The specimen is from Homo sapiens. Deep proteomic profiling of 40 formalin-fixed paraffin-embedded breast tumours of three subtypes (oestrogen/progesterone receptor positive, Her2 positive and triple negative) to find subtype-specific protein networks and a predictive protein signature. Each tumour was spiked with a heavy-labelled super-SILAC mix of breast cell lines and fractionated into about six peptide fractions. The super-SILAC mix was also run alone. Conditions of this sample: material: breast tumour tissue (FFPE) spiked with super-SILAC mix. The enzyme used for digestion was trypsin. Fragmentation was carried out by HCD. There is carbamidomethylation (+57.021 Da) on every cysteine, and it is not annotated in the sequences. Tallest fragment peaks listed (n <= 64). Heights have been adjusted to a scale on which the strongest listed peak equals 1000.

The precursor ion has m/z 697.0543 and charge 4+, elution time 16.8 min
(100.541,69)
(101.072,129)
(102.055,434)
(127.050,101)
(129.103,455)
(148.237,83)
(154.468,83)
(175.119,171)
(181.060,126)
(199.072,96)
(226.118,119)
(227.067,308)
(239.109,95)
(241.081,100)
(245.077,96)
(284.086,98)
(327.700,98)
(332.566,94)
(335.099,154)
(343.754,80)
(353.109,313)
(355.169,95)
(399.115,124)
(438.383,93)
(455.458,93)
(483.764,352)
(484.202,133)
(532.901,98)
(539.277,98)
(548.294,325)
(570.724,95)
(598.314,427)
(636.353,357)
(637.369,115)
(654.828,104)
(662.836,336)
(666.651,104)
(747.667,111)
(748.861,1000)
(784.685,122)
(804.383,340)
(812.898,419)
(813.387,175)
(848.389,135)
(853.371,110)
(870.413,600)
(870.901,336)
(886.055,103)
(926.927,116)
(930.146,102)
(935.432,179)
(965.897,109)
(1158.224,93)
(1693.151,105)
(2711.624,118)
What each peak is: {"immonium Q": 101.072, "a1": 102.055, "y1": 175.119, "int(QP)": 226.118, "b2-H2O": 227.067, "b2": 245.077, "b3-H2O": 284.086, "b4-NH3": 399.115, "y8^2": 483.764, "y9-NH3^2": 539.277, "y10^2": 598.314, "y5-NH3": 636.353, "y11^2": 662.836, "y19^3": 747.667, "y13^2": 748.861, "y14-NH3^2": 804.383, "y14^2": 812.898, "y15^2": 870.413, "y23^3": 886.055}
Matches: {"EDGNEEDKEN(+0.98)QGDETQGQQPPQRR": "40%", "EDGNEEDKENQ(+0.98)GDETQGQQPPQRR": "40%", "EDGN(+0.98)EEDKENQGDETQGQQPPQRR": "10%"}
The site of the modification is ambiguous.
Species: Homo sapiens | Measured neutral mass: 2784.188 Da